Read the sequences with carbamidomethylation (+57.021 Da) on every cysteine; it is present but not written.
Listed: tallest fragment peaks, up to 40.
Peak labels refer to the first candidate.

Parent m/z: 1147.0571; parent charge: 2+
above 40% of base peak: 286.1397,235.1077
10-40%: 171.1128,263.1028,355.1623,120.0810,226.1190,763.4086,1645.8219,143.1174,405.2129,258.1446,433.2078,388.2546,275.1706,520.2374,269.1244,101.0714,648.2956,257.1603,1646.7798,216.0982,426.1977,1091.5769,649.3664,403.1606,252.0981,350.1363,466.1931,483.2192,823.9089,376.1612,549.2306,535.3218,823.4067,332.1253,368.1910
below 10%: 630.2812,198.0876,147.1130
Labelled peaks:
ion	m/z
y1 +K	147.1130
y2 +Q	275.1706
y3 +I	388.2546
y4 +F	535.3218
y5 +N	649.3664
y6 +N	763.4086
y9 +TQV	1091.5769
y14	1645.8219
y14^2	823.4067
b2 +AV	171.1128
b3 +D	286.1397
b4 +F	433.2078
b5 +S	520.2374
b6 +Q	648.2956
y2-H2O	257.1603
b6-H2O	630.2812
a2	143.1174
a3	258.1446
a4	405.2129
internal-SQ-H2O	198.0876
internal-SQ	216.0982
internal-QP	226.1190
internal-FS	235.1077
internal-DF	263.1028
internal-DFS-H2O	332.1253
internal-DFS	350.1363
internal-PQE	355.1623
internal-NNF	376.1612
internal-PQEA	426.1977
internal-QPQE	483.2192
Q immonium	101.0714
F immonium	120.0810
y14^2 M+1	823.9089
Candidates:
1) AVDFSQPQEAETQVNNFIQK - 0.99
Mods: none
Bonds covered: 12 of 19
Protein: Angiotensinogen (ANGT, B5X4A7)
Observed mass: 2292.100 Da

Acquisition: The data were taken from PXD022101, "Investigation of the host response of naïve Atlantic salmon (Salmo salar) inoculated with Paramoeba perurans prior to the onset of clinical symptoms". Source species: Salmo salar. Serum diluted in Tris/SDS buffer, reduced with DTT, FASP clean-up, iodoacetamide alkylation, trypsin digestion, C18 StageTip desalting; 60 min C18 nanoLC gradient, Q Exactive data-dependent top-12 HCD, label-free. Sample details: material: blood serum. Cleaved with trypsin. Instrument: Q Exactive; fragmentation: HCD.